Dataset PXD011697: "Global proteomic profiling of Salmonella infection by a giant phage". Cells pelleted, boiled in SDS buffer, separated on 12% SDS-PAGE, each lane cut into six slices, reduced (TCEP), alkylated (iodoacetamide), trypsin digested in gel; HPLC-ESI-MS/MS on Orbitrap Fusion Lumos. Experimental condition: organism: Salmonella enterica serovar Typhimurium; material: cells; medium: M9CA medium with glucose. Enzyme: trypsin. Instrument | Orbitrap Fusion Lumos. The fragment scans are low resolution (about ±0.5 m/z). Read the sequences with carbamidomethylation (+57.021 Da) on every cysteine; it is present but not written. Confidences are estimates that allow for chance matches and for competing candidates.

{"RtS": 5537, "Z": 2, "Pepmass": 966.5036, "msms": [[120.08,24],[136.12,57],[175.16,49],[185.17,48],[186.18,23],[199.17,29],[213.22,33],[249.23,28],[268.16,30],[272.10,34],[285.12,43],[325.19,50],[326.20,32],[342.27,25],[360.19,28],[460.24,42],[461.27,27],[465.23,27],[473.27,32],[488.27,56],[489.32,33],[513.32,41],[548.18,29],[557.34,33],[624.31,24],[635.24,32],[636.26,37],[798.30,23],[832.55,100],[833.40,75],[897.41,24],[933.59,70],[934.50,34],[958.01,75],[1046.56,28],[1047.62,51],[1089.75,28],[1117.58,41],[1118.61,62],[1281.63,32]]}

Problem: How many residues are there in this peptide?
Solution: It contains 17 residues.

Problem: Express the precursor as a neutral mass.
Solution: In daltons, 1930.993, from (m/z − 1.00728) × 2.

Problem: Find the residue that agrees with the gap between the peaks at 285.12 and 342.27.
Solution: The interval measures 57.15 and matches glycine (G), residue mass 57.02.

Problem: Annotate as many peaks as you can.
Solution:
y1	175.16
y3	360.19
y4	473.27
y5	636.26
y7	832.55
y8	933.59
y9	1046.56
y10	1117.58
b3	285.12
b4	342.27
b3-17	268.16
b4-17	325.19
b5-17	488.27
b6-17	635.24
b7-17	798.30
a6	624.31
imm F	120.08
imm Y	136.12
y8 iso1	934.50

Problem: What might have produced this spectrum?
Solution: QGVGYFYALTPVYLANR (firm)

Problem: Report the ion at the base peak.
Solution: The ion at m/z 832.55 is y7, corresponding to the last 7 residues (PVYLANR), charge 1+.

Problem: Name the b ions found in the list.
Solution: b3 and b4.